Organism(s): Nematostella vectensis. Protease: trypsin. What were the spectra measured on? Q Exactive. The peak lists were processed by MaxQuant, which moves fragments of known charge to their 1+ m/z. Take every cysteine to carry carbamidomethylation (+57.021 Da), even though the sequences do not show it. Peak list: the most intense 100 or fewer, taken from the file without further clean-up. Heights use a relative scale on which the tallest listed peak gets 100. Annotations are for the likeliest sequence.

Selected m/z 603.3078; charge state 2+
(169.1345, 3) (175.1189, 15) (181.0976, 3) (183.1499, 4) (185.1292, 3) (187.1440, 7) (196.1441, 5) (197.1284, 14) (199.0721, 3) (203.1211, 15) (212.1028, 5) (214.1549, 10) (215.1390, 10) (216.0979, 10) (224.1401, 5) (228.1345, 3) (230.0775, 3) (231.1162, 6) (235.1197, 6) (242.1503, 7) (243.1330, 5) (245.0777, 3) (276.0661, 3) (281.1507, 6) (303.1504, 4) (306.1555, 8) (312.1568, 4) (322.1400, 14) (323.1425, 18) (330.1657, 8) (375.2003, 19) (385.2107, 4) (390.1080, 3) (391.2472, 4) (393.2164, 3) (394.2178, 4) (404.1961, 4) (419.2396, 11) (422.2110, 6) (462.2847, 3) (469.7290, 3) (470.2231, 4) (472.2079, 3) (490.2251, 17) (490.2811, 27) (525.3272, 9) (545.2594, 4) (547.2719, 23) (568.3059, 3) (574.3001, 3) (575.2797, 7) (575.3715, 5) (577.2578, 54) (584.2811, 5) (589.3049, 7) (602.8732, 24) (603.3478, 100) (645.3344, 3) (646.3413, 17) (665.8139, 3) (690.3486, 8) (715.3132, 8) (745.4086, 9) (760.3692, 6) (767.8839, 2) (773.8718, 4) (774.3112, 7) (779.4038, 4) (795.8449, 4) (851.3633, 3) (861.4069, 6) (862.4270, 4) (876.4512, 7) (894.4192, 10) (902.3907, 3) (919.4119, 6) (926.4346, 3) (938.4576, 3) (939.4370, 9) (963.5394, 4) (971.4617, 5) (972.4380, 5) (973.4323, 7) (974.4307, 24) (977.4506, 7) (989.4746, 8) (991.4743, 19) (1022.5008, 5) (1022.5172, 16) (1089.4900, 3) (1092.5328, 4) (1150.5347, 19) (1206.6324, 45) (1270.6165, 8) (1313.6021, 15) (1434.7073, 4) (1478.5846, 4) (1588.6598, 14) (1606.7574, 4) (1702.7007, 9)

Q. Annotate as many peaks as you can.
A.
- y5, 547.2719
- y6, 646.3413
- y7, 745.4086
- y8, 876.4512
- y9, 991.4743
- y10, 1092.5328
- b2, 215.1390
- b3, 330.1657
- b2-H2O, 197.1284
- b3-H2O, 312.1568
- a2, 187.1440

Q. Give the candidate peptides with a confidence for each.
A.
1. LTDMVVPESSK	99%

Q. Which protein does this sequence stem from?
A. V-type proton ATPase subunit C (NEMVEDRAFT_v1g160000, A7RL79), residues 201 to 211.